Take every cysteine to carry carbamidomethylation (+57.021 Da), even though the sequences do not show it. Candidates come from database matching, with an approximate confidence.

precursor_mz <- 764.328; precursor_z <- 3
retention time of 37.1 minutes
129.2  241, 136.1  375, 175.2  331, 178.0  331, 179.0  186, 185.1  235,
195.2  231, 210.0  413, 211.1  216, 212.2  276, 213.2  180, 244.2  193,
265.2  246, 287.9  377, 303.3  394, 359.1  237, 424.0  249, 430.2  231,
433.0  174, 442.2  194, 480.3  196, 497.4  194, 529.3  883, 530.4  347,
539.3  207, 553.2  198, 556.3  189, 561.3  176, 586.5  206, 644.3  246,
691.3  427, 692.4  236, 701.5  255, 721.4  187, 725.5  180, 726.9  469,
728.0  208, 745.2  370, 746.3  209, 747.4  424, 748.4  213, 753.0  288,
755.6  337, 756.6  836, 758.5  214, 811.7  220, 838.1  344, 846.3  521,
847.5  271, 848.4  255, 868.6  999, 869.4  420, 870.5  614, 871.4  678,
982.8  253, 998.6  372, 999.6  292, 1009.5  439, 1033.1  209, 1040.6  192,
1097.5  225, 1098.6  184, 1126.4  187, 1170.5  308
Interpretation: NPDNDPQ[Deamidated]GPWCYTTDPEKR (moderate, 80%); or NPDN[Deamidated]DPQGPWCYTTDPEKR (very low, 10%)
These differ only in where the modification sits.
Source protein: Plasminogen (PLG, P00747) | Location: 154-172 | Taxon: Homo sapiens | Neutral mass: 2289.962 Da
Fragment matches (first sequence): 136.1 immonium Y | 175.2 y1 | 212.2 b2 | 265.2 y4²⁺ | 303.3 y2 | 529.3 y4 | 530.4 y4 M+1 | 539.3 b5-NH3 | 556.3 b5 | 644.3 y5 | 726.9 y11²⁺ | 745.2 y6 | 746.3 y6 M+1 | 755.6 y12²⁺ | 758.5 precursor-H2O³⁺ | 846.3 y7 | 847.5 y7 M+1 | 868.6 y14²⁺ | 1009.5 y8 | 1040.6 y17²⁺

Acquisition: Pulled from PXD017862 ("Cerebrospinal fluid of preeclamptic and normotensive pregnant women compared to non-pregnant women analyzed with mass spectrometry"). This one is from Homo sapiens. Sample conditions: material: cerebrospinal fluid. The proteins underwent trypsin digestion. Fragmentation was carried out by HCD, with Orbitrap Fusion Lumos as the instrument. Fragment masses are of low resolution, good to about 0.5 m/z.